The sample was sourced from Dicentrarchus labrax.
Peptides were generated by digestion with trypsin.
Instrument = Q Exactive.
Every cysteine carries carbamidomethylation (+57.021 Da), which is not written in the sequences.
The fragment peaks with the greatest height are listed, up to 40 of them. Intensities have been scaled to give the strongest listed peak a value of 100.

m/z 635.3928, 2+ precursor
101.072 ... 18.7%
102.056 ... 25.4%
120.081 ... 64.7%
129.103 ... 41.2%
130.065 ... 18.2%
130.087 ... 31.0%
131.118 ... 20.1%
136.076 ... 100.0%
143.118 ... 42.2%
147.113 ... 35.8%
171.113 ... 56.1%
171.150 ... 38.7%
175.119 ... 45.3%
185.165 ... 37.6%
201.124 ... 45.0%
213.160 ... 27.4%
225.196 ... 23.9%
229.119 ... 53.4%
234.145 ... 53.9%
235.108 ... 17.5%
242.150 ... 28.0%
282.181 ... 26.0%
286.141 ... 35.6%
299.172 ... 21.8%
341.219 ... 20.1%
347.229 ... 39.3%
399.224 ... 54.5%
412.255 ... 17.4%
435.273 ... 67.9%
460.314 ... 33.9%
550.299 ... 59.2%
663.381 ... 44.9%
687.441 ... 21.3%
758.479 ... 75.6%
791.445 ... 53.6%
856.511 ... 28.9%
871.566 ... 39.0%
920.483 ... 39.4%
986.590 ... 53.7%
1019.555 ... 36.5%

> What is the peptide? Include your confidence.
LGLDLANLLLSK
How sure: 0.99

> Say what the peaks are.
y1-H2O+ 129.103; y1-NH3+ 130.087; a2+ 143.118; y1+ 147.113; b2+ 171.113; y2+ 234.145; internal GLD 286.141; internal LAN 299.172; internal NLL 341.219; y3+ 347.229; b4+ 399.224; internal LANL 412.255; y4+ 460.314; y6+ 687.441; y7+ 758.479; y8+ 871.566; y9+ 986.590

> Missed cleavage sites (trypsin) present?
Zero.

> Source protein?
Porphobilinogen deaminase (LOC127362286, A0A8C4DY75), residues 333 to 344.

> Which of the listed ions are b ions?
b2 and b4.